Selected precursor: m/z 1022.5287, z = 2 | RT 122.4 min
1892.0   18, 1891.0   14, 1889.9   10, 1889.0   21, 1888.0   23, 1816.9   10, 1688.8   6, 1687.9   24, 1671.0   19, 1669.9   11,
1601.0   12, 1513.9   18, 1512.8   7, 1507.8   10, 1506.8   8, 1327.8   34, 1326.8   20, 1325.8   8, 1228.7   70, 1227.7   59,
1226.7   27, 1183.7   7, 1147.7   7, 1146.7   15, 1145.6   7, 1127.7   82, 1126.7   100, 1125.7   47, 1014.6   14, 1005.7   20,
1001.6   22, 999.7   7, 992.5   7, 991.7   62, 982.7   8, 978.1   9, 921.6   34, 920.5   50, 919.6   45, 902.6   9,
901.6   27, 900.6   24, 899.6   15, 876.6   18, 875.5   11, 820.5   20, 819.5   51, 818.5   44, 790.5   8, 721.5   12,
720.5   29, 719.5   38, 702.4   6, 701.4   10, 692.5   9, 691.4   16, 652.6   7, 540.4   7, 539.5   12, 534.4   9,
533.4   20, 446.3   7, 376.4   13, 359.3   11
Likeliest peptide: (+229.16)-ESSWVTPESC(+57.02)LYK(+229.16)
Match probability: 0.99
Molecular formula: C86[13C]8H144N18[15N]2O28S | Monoisotopic mass: 2043.0389 Da | Error: +1.9 ppm | Share of listed intensity explained: 27% | Backbone bonds with an ion: 10 of 12 | Source protein: Ras GTPase-activating-like protein IQGAP2 (IQGAP2, Q13576) | Position in protein: 619-631 | Observed mass: 2043.043 Da | Order not fixed by the main ion series: P7-E8, S9-C10
Fragment matches: 359.3 is b1; 376.4 is y1; 446.3 is b2; 533.4 is b3; 534.4 is b3 M+1; 539.5 is y2; 652.6 is y3; 691.4 is a4; 701.4 is b4-H2O; 719.5 is b4; 790.5 is a5; 818.5 is b5; 899.6 is y5; 901.6 is b6-H2O; 902.6 is b6-H2O M+1; 919.6 is b6; 1125.7 is y7; 1145.6 is b8; 1226.7 is y8; 1325.8 is y9

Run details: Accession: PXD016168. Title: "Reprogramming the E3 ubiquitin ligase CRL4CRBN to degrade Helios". Organism: Homo sapiens. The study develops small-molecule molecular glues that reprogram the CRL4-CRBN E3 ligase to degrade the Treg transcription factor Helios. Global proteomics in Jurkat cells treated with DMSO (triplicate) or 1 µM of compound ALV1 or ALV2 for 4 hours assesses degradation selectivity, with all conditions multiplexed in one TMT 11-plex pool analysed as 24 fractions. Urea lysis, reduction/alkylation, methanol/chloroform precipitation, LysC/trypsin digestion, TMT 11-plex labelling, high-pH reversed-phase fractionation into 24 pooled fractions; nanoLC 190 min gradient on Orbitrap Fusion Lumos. The sample: run type: fraction series; strain: Jurkat; material: cells; health: T-cell acute lymphoblastic leukemia cell line; time: 4 hours; tmt channels: vehicle (DMSO) x3, ALV1 1 µM, ALV2 1 µM; fraction: 18. Proteins were digested with trypsin. Fragmentation: CID; instrument: Orbitrap Fusion Lumos. Fragments were measured at unit resolution, so match them within 0.5 m/z.